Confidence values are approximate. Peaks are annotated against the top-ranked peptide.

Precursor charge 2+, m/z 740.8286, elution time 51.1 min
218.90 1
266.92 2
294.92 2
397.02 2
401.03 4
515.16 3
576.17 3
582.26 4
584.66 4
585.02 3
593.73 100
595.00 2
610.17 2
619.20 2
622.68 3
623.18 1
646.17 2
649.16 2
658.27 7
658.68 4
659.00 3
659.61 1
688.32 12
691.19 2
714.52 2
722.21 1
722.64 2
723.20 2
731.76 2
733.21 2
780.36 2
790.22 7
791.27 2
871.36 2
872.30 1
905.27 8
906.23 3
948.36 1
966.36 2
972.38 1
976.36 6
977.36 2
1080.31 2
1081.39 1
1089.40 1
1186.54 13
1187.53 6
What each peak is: 401.03: y3 +PER; 515.16: y4 +N; 646.17: y5 +M; 790.22: y7 +GS; 905.27: y8 +D; 976.36: y9 +A; 1186.54: y11 +PL; 593.73: y11^2+; 294.92: b2 +YM; 576.17: b5 +PLA; 691.19: b6 +D; 1080.31: b10; 584.66: y11-H2O^2+; 791.27: y7 13C; 906.23: y8 13C; 977.36: y9 13C; 1081.39: b10 13C; 1187.53: y11 13C
Top hit: YMPLADGSMNPER
Assignment confidence: very strong, 99%
Mods: none
Chemical formula: C62H97N17O21S2
Calculated monoisotopic mass: 1479.6486 Da
Share of listed intensity explained: 70%
Residues the ladder does not order: Y1-M2, P3-L4, G7-S8, P11-R13

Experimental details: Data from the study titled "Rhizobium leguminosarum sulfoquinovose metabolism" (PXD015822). Species: Rhizobium cf. leguminosarum. Sample details: material: whole cell lysate; treatment: sulfoquinovose. The protease here was trypsin. Acquired on LTQ Orbitrap Elite with CID. Fragments were measured at unit resolution, so match them within 0.5 m/z.